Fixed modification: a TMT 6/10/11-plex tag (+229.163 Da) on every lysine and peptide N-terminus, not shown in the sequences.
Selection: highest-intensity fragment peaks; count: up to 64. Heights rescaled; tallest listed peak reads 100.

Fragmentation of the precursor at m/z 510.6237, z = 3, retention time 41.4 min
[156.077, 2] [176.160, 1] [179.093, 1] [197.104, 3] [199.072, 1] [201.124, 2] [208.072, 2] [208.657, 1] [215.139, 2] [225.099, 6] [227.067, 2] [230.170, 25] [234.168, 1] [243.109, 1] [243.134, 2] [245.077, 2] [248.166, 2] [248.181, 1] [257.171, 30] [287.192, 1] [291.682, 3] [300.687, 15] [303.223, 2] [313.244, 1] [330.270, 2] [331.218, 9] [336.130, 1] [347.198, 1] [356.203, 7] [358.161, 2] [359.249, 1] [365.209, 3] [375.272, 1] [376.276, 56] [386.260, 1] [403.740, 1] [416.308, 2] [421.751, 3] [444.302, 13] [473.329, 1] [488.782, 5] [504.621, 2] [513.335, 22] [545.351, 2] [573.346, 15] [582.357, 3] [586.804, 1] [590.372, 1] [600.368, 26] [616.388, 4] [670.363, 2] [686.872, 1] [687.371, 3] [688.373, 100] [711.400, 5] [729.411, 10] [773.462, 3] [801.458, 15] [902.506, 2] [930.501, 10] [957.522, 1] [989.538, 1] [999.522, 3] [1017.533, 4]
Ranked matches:
* TIEDIESHK (0.99)
PTMs: only the fixed ones
Molecular formula: C61[13C]8H114N14[15N]2O22
Calculated monoisotopic mass: 1528.8503 Da
Mass error: -0.7 ppm
From protein: GH09980p (pot, Q9VYS2)
Location: 536-544
Neutral mass: 1528.849 Da
Identified fragments: 376.276 = y1, 513.335 = y2, 257.171 = y2 2+, 600.368 = y3, 300.687 = y3 2+, 729.411 = y4, 365.209 = y4 2+, 421.751 = y5 2+, 957.522 = y6, 331.218 = b1, 444.302 = b2, 573.346 = b3, 688.373 = b4, 801.458 = b5, 930.501 = b6, 1017.533 = b7, 359.249 = y1-NH3, 582.357 = y3-H2O, 291.682 = y3-H2O 2+, 711.400 = y4-H2O, 356.203 = y4-H2O 2+, 670.363 = b4-H2O, 999.522 = b7-H2O, 303.223 = a1, 416.308 = a2, 545.351 = a3, 773.462 = a5, 902.506 = a6, 989.538 = a7, 504.621 = precursor-H2O 3+, 197.104 = int SH-CO, 215.139 = int IE-CO, 225.099 = int SH, 227.067 = int ED-H2O, 243.134 = int IE, 245.077 = int ED, 358.161 = int IED, 230.170 = whole tag

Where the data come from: The sample was taken from Drosophila melanogaster. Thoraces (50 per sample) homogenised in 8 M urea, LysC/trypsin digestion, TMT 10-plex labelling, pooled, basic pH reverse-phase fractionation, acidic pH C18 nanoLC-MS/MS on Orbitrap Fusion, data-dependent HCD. Digested with trypsin. Spectra were recorded on Orbitrap Fusion using HCD fragmentation.